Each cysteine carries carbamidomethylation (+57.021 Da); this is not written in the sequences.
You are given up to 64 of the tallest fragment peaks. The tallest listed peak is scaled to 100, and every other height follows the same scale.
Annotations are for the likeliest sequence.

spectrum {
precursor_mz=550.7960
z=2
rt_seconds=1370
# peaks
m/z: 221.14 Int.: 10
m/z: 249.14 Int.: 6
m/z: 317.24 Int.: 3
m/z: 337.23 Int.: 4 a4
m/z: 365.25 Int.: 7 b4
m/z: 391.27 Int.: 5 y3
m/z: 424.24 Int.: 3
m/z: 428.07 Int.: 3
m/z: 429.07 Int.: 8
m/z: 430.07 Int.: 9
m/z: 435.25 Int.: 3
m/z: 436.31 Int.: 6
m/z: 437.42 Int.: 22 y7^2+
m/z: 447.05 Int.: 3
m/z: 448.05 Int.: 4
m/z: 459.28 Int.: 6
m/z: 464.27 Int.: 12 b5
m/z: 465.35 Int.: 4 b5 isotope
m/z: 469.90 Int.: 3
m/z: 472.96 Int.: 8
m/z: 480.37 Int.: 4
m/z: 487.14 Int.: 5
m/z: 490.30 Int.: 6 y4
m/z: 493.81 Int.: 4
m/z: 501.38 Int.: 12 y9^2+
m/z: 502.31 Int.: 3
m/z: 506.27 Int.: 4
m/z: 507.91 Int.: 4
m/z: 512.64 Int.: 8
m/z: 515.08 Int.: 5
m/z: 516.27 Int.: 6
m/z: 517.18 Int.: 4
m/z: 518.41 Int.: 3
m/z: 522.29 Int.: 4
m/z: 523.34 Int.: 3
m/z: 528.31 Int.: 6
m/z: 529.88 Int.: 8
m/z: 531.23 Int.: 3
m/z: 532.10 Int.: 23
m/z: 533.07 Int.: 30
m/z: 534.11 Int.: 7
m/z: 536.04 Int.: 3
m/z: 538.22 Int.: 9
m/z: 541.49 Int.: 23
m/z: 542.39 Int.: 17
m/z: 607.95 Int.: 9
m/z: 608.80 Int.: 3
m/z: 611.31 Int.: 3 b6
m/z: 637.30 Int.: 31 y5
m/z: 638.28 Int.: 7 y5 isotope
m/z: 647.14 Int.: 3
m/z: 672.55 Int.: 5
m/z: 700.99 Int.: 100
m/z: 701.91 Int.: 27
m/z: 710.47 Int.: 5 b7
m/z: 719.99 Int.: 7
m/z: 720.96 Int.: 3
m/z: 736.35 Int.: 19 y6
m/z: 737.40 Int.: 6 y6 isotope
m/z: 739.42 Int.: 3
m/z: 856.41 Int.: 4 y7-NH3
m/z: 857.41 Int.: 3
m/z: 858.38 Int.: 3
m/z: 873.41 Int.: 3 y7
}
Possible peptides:
1. VGAHVFVSER - confident, 99%
Formula: C49H77N15O14; Calculated monoisotopic mass: 1099.5774 Da; Precursor error: +0.0 ppm; Share of listed intensity explained: 26%; Cleavages seen: 6 of 9; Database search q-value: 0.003; Source protein: Leucine--tRNA ligase (CHLRE_06g293582v5, A0A2K3DQF5); Location: 327-336; Organism: Chlamydomonas reinhardtii; Specificity: one end was not made by the enzyme

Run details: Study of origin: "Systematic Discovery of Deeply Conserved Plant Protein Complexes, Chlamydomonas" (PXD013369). Source organism: Chlamydomonas reinhardtii. Recorded for this sample: run type: fraction series; material: whole cells; fraction: 50. enzyme=trypsin. The experiment used CID for fragmentation. Fragment tolerance: 0.5 m/z.